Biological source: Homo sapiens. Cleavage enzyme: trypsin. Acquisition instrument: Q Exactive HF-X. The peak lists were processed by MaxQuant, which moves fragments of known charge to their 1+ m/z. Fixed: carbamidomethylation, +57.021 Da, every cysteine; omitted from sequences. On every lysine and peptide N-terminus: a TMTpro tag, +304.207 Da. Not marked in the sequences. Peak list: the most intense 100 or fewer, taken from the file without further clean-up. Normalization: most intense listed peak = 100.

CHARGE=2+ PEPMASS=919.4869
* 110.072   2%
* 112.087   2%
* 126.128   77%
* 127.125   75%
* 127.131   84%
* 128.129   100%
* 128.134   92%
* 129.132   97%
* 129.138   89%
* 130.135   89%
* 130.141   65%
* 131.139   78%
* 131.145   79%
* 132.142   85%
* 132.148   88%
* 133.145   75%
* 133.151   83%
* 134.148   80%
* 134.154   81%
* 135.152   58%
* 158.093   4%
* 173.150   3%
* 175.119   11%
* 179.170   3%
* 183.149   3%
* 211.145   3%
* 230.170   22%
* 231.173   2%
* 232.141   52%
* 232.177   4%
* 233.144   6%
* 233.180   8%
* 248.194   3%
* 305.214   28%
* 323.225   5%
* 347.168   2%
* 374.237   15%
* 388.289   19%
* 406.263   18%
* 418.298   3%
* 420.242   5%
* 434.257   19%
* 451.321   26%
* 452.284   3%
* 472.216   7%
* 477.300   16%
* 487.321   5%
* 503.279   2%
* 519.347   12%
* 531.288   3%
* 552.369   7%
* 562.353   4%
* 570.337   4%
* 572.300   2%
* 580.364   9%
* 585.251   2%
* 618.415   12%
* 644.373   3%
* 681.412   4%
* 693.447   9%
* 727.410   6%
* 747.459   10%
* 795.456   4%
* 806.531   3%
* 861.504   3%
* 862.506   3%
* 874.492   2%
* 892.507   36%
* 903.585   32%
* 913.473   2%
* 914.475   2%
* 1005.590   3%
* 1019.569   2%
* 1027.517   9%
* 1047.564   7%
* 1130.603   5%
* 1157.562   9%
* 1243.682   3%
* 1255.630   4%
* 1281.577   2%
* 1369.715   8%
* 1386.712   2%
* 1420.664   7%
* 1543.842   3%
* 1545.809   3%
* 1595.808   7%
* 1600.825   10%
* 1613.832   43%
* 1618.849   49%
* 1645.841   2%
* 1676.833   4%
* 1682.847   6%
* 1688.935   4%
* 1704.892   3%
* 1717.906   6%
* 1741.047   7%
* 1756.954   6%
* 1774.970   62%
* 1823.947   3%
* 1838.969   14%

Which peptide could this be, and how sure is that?
1. TLVENGEM[Oxidation]ILADGR	99%

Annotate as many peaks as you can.
175.119: y1, 232.141: y2, 347.168: y3, 531.288: y5, 644.373: y6, 406.263: b1, 519.347: b2, 618.415: b3, 747.459: b4, 861.504: b5, 1047.564: b7, 158.093: y1-NH3, 727.410: y7-CH4SO, 913.473: y9-CH4SO, 1027.517: y10-CH4SO, 1255.630: y12-CH4SO, 1130.603: b8-CH4SO, 1243.682: b9-CH4SO, 1645.841: b13-H2O, 1019.569: a7, 112.087: imm R-NH3, 305.214: cleaved tag, 126.128: reporter, 127.125: reporter, 127.131: reporter, 128.129: reporter, 128.134: reporter, 129.132: reporter, 129.138: reporter, 130.135: reporter, 130.141: reporter, 131.139: reporter, 131.145: reporter, 132.142: reporter, 132.148: reporter, 133.145: reporter, 133.151: reporter, 134.148: reporter, 134.154: reporter, 135.152: reporter, 233.144: y2 M+1, 862.506: b5 M+1, 914.475: y9-CH4SO M+1

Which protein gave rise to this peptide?
von Willebrand factor A domain-containing protein 8 (VWA8, A3KMH1), residues 862 to 875.

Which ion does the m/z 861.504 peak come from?
m/z 861.504 is assigned as b5, that is, the first 5 residues (TLVEN), charge 1+.